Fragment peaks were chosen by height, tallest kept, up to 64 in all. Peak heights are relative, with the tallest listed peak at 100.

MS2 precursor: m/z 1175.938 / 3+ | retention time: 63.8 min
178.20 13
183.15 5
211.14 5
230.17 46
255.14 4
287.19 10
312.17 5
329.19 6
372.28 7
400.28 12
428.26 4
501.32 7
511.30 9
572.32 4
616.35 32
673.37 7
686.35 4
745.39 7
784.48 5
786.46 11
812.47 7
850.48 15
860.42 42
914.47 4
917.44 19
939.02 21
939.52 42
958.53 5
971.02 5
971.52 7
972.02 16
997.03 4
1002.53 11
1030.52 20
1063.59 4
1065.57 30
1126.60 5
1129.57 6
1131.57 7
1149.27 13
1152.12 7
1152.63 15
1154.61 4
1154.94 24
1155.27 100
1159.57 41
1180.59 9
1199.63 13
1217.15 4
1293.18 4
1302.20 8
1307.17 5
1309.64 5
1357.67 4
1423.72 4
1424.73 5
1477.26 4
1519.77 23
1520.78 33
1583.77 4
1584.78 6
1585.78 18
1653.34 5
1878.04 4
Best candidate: (+229.16)-GLTDEDGLEPTIDK(+229.16)PLEDSQPLEM(+15.99)VGPR
Probability: 0.99
Formula: C146[13C]8H251N35[15N]2O54S; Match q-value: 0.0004; Protein match: Inter-alpha-trypsin inhibitor heavy chain H1 (Itih1, Q61702); Protein positions: 610-637; Taxon: Mus musculus; Order taken from the database: P10-T11, I12-D13, P15-D18, S19-Q20, P21-M24, G26-R28
Annotated peaks: cleaved tag = 230.17, y2-NH3 = 255.14, b1 = 287.19, y3-NH3 = 312.17, y3 = 329.19, a2 = 372.28, b2 = 400.28, y4 = 428.26, b3 = 501.32, y5-CH4SO = 511.30, b4 = 616.35, b5 = 745.39, PTIDK(+229.16) internal = 784.48, y8-CH4SO = 850.48, b6 = 860.42, y8 = 914.47, b7 = 917.44, y15-CH4SO^2 = 939.02, y15-CH4SO^2 M+1 = 939.52, y15^2 = 971.02, y15^2 M+1 = 971.52, b14^2 = 972.02, a8 = 1002.53, b8 = 1030.52, y10-CH4SO = 1065.57, y18-H2O^2 = 1126.60, y10 = 1129.57, a9 = 1131.57, prec-CH4SO^3 = 1154.61, b9 = 1159.57, y11-CH4SO = 1180.59, y12-CH4SO = 1309.64, b11 = 1357.67, y14-CH4SO = 1519.77, y14-CH4SO M+1 = 1520.78, y14 = 1583.77, y14 M+1 = 1584.78, b13 = 1585.78

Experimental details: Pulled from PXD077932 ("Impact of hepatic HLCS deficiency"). Taxon: Mus musculus. The sample: run type: fraction series; material: liver; genotype: Hlcs floxed; time: 24 h fasted; tmt mix: eGFP-injected control and iCre-injected Hlcs liver knockout; fraction: 20. The digesting enzyme was trypsin. Instrument: Orbitrap Fusion Lumos, HCD.